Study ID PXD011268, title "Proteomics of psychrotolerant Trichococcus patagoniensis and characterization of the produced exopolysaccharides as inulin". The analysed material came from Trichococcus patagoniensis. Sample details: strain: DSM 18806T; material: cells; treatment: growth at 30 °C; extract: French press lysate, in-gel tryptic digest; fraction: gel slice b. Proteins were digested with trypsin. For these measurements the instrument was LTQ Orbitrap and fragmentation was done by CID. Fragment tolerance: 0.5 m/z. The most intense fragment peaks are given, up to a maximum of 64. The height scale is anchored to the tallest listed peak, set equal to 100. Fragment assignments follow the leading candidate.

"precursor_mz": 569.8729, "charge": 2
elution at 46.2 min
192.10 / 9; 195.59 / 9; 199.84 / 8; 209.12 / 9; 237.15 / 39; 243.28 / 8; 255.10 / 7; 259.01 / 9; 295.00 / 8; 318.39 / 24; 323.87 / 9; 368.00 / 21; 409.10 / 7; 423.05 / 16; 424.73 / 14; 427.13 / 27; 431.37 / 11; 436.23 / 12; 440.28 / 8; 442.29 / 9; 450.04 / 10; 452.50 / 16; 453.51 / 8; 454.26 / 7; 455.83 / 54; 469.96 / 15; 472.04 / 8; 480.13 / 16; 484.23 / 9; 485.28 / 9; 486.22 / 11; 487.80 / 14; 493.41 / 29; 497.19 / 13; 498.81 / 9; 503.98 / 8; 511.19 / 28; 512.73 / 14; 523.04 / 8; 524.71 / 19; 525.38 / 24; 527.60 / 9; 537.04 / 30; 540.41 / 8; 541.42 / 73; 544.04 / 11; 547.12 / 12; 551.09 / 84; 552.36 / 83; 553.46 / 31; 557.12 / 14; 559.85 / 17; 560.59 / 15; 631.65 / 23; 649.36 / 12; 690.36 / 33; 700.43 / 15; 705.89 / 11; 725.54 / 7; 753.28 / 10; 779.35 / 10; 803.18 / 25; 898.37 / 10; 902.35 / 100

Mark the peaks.
690.36 is y6; 902.35 is y8 +VL; 237.15 is b2 +HV; 440.28 is b8 2+; 209.12 is a2; 560.59 is p-H2O 2+

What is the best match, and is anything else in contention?
HVVLGLIFLK
ID confidence: 99%
Other contenders: none in contention

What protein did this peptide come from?
site-specific DNA-methyltransferase (adenine-specific) (C8U37_10867, A0A2T5IL33), residues 32 to 41.

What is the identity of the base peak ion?
m/z 902.35 represents y8, namely the last 8 residues (VLGLIFLK), charge 1+.

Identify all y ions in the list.
y6 and y8.

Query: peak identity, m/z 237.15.
Identity of m/z 237.15: b2 - the first 2 residues (HV), charge 1+.